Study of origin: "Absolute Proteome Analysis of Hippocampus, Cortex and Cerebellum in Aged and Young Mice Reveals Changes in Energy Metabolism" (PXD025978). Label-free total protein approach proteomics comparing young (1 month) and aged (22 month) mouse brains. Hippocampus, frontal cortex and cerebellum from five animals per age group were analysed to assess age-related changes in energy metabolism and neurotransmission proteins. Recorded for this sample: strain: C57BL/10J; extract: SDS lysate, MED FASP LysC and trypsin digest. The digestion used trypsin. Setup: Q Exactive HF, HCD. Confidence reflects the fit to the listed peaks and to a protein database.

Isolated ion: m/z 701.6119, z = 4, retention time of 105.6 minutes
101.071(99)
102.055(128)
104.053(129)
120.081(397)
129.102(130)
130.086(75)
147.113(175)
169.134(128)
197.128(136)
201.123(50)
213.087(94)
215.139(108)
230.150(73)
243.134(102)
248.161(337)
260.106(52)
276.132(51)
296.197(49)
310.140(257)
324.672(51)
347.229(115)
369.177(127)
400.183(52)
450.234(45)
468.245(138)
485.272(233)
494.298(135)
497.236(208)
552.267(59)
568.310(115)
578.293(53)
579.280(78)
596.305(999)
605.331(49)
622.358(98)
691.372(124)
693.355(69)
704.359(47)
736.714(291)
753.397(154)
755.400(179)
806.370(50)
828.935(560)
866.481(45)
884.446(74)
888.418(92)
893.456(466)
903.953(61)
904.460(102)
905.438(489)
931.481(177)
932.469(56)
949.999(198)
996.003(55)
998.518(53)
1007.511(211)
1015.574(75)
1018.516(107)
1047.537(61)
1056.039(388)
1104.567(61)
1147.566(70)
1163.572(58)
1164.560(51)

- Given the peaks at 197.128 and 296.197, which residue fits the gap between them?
  Here the gap is 99.069, a match for valine (V) with its residue mass of 99.068.

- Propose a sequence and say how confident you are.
  VPVGDQPPDIEFQIRDMLMQFVTK
Reliability: 85%
Lower-ranked matches: PVVGDQPPDIEFQIRDMLMQFVTK (prob. 10%)
The order of two neighbouring residues is in doubt.

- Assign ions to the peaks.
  {"imm. Q": 101.071, "imm. E": 102.055, "imm. M": 104.053, "imm. F": 120.081, "y1-H2O+": 129.102, "y1-NH3+": 130.086, "y1+": 147.113, "a2+": 169.134, "b2+": 197.128, "internal VT": 201.123, "internal PD": 213.087, "internal IE-CO": 215.139, "y2-H2O+": 230.150, "internal IE": 243.134, "y2+": 248.161, "internal MQ": 260.106, "b3+": 296.197, "internal PPD": 310.140, "y3+": 347.229, "internal PVGD": 369.177, "internal VGDQ": 400.183, "b5-H2O+": 450.234, "b5+": 468.245, "y4+": 494.298, "internal PVGDQ": 497.236, "internal PPDIE": 552.267, "a6+": 568.310, "b6-H2O+": 578.293, "b6-NH3+": 579.280, "b6+": 596.305, "y5-NH3+": 605.331, "y5+": 622.358, "y11++": 691.372, "b7+": 693.355, "y17+++": 704.359, "y18+++": 736.714, "y6+": 753.397, "y12++": 755.400, "y13++": 828.935, "y7+": 866.481, "y14-H2O++": 884.446, "b9-NH3+": 888.418, "y14++": 893.456, "b16++": 903.953, "b16++ isotope": 904.460, "b9+": 905.438, "y15++": 949.999, "y16++": 1007.511, "b10+": 1018.516, "y17++": 1056.039, "y18++": 1104.567, "b11+": 1147.566}

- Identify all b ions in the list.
  b2, b3, b5, b6, b7, b9, b10, b11 and b16.

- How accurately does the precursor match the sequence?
  The calculated m/z equals 701.6094; accordingly, the error equals +3.6 ppm.

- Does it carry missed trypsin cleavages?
  The count is 1, after R15.